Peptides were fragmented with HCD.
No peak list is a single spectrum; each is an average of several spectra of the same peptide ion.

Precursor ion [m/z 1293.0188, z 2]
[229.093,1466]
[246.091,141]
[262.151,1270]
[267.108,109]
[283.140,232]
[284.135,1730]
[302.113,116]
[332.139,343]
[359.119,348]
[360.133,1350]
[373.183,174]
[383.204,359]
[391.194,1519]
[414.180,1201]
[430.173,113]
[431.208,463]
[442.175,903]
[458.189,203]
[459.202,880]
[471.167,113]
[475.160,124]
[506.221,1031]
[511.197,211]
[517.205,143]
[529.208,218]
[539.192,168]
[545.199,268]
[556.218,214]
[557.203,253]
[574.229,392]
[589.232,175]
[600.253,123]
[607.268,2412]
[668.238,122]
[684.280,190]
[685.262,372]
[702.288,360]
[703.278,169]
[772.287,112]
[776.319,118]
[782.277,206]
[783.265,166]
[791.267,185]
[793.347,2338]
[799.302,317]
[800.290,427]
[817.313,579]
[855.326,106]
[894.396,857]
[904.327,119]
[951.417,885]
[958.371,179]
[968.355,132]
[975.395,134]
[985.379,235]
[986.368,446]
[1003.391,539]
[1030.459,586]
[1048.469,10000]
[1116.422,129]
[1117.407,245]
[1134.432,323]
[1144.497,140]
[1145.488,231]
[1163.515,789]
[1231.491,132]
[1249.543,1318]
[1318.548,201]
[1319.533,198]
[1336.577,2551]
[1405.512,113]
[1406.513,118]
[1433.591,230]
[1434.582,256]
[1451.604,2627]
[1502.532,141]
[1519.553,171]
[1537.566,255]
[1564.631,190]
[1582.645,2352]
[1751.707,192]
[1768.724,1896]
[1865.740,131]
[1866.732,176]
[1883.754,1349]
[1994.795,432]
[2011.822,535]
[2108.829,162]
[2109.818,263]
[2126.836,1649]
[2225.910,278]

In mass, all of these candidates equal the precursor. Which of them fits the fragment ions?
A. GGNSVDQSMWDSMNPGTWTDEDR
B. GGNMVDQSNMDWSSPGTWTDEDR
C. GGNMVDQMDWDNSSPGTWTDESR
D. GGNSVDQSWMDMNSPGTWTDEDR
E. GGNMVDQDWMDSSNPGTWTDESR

Candidate E, GGNMVDQDWMDSSNPGTWTDESR. For the b and y ions, the match counts are 2 for A, 11 for B, 21 for C, 2 for D and 26 for E.

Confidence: 99%
Labelled peaks:
262.151	y(2)
391.194	y(3)
506.221	y(4)
607.268	y(5)
793.347	y(6)
894.396	y(7)
951.417	y(8)
1048.469	y(9)
1249.543	y(11)
1336.577	y(12)
1451.604	y(13)
1582.645	y(14)
1768.724	y(15)
1883.754	y(16)
2011.822	y(17)
2126.836	y(18)
2225.910	y(19)
229.093	b(3)
360.133	b(4)
459.202	b(5)
574.229	b(6)
702.288	b(7)
817.313	b(8)
1003.391	b(9)
1134.432	b(10)
1537.566	b(14)
373.183	y(3)-H2O
776.319	y(6)-NH3
1030.459	y(9)-H2O
1144.497	y(10)-H2O
1145.488	y(10)-NH3
1433.591	y(13)-H2O
1434.582	y(13)-NH3
1564.631	y(14)-H2O
1751.707	y(15)-NH3
1865.740	y(16)-H2O
1866.732	y(16)-NH3
1994.795	y(17)-NH3
2108.829	y(18)-H2O
2109.818	y(18)-NH3
442.175	b(5)-NH3
556.218	b(6)-H2O
557.203	b(6)-NH3
684.280	b(7)-H2O
685.262	b(7)-NH3
799.302	b(8)-H2O
800.290	b(8)-NH3
985.379	b(9)-H2O
986.368	b(9)-NH3
1116.422	b(10)-H2O
1117.407	b(10)-NH3
1405.512	b(13)-H2O
1519.553	b(14)-H2O
332.139	a(4)
431.208	a(5)
975.395	a(9)
246.091	internal NM
302.113	internal DW
359.119	internal DQD
430.173	internal QDW
458.189	internal VDQD
545.199	internal DQDW
1406.513	b(13)-H2O 13C